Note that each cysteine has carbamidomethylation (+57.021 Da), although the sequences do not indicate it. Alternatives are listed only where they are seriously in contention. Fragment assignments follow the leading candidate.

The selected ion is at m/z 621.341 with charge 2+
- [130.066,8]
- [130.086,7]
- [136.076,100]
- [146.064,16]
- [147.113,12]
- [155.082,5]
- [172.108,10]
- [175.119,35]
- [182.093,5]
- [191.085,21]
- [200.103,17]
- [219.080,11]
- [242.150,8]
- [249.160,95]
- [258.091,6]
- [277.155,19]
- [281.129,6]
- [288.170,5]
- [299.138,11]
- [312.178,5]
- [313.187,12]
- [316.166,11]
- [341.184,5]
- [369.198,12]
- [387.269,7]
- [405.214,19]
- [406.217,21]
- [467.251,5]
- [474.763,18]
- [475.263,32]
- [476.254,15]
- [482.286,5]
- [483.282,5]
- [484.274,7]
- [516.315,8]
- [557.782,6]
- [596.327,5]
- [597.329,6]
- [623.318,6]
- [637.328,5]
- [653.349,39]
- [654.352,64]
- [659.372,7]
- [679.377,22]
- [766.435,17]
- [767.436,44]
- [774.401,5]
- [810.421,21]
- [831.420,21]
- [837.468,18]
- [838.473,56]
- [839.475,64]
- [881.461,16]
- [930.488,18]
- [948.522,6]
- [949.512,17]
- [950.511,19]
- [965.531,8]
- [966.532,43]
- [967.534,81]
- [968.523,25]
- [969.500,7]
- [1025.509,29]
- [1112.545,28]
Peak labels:
- 136.076: Imm-Y
- 175.119: y_1+
- 242.150: AIG internal
- 249.160: a_2+
- 277.155: b_2+
- 312.178: y_2+
- 313.187: IQA internal
- 369.198: y_3+
- 405.214: b_3+
- 474.763: y_9-NH3++
- 476.254: b_4+
- 482.286: y_4+
- 596.327: y_5+
- 653.349: y_6+
- 766.435: y_7+
- 837.468: y_8+
- 965.531: y_9+
Best candidate: YIQAIGNLGHR
P(correct): 99%
Next best: none close
Chemical formula: C55H88N18O15; Monoisotopic mass: 1240.6677 Da; Cleavages seen: 9 of 10; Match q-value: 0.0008; Cleavage: one end was not made by the enzyme

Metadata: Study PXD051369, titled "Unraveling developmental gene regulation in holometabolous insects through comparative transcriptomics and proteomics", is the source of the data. Sampled organism(s): Bombyx mori. The sample: material: whole animal; time: egg, freshly laid (white); stage: egg. The protease used was trypsin. Fragmentation: HCD; instrument: Orbitrap Exploris 480.